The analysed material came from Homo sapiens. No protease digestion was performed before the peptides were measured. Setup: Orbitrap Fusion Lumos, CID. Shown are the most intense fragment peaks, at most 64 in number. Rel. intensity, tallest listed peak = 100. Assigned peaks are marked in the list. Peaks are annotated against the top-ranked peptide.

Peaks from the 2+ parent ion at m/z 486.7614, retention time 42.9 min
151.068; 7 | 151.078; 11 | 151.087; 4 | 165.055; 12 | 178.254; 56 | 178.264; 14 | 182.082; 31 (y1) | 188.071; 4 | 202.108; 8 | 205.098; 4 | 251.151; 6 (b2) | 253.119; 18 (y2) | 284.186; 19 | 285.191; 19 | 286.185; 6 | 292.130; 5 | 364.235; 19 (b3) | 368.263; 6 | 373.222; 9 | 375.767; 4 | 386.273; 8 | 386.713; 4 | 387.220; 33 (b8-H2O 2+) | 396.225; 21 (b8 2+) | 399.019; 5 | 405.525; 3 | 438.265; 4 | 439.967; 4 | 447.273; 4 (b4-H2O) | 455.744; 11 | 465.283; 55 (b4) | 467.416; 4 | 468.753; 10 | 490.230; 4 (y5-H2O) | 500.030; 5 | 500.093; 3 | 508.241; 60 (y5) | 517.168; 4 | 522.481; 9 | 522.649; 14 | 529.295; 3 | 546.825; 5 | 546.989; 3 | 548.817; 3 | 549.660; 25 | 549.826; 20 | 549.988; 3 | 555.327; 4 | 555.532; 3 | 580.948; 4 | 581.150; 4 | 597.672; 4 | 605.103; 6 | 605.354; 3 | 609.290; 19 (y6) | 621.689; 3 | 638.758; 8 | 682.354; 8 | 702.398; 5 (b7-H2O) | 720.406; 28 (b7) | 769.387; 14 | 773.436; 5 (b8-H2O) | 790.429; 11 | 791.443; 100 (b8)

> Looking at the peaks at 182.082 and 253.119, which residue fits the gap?
The gap amounts to 71.037; the matching residue is alanine (A) at residue mass 71.037.

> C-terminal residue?
Y (tyrosine).

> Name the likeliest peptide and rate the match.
{"LHITPGTAY": "99%"}

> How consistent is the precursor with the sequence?
Theoretical m/z = 486.7611, thus error = +0.6 ppm.

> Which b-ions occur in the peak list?
b2, b3, b4, b7 and b8.